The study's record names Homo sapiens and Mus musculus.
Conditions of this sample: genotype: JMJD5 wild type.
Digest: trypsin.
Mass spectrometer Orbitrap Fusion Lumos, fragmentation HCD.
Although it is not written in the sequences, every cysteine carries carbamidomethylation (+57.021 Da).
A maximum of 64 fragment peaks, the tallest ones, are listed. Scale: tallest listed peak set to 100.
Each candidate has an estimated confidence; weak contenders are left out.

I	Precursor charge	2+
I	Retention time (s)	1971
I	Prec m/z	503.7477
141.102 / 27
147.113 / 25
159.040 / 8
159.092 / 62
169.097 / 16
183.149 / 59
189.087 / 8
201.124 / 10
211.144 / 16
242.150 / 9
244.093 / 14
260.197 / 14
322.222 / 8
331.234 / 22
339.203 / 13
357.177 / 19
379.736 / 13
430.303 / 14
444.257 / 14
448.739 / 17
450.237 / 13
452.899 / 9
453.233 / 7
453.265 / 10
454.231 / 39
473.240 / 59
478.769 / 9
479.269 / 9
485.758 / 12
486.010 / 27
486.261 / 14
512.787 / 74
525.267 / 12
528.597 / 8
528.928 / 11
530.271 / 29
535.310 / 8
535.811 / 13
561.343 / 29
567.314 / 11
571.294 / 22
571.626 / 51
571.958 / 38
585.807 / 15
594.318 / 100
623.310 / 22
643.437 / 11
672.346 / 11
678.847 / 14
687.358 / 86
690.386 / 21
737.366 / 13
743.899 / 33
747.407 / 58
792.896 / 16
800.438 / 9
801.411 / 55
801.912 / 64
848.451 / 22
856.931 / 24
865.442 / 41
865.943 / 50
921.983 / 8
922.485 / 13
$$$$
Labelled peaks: y1 147.113; b1 159.040; y2 260.197; y3 331.234; y4 430.303; y5 561.343; y6 690.386; y7 747.407; y8 848.451
Best candidate: (+43.01)-DTGEMVALK - weak, 40%